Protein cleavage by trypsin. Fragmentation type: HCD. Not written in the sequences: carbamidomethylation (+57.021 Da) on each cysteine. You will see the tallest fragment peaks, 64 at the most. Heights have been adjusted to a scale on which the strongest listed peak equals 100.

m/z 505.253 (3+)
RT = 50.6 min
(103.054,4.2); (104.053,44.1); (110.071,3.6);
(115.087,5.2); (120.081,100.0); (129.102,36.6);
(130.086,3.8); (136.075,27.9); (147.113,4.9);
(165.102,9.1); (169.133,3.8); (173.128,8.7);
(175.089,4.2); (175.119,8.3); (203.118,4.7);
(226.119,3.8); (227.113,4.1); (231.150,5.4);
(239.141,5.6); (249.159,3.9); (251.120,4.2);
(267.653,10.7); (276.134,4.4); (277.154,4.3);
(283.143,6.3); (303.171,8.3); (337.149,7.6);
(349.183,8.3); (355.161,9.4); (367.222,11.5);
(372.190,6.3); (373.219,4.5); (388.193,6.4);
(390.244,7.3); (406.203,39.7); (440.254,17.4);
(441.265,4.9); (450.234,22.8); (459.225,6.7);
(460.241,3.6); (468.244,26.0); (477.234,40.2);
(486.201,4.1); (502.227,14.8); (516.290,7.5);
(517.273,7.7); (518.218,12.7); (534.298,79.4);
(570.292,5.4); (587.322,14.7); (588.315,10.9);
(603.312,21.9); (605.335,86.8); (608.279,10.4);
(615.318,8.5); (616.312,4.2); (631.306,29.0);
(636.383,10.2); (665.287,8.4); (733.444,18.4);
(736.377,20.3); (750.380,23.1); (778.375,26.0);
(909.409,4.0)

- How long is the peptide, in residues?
  The peptide has 13 residues.

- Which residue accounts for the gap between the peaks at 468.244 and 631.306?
  Between the peaks lies a gap of 163.062, matching tyrosine (Y), for which the residue mass is 163.063.

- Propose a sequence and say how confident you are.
  (pyro)-QDKIYFMAGSSRK
How sure: confident

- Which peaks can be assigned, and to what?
  120.081 [Imm-F]; 605.335 [y6]; 534.298 [y5]; 104.053 [Imm-M]; 129.102 [y1-H2O]; 631.306 [b5]; 136.075 [Imm-Y]; 468.244 [b4]; 778.375 [b6]; 750.380 [a6]; 450.234 [b4-H2O]; 603.312 [a5]; 736.377 [y7]; 587.322 [y6-H2O]; 267.653 [y5^2]; 355.161 [b3]; 303.171 [y6^2]; 517.273 [y5-NH3]; 337.149 [b3-H2O]; 516.290 [y5-H2O]; 390.244 [y3]; 388.193 [int. GSSR]; 239.141 [y4^2]; 147.113 [y1]; 373.219 [y3-NH3]; 277.154 [int. IY]; 909.409 [b7]; 249.159 [int. IY-CO]; 130.086 [y1-NH3]

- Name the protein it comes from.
  Endoplasmin (HSP90B1, P14625), residues 535 to 547.

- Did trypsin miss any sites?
  It contains 2, located after K3 and R12.

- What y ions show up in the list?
  y1, y3, y4, y5, y6 and y7.

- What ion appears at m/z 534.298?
  The m/z 534.298 peak is y5, meaning the last 5 residues (GSSRK), charge 1+.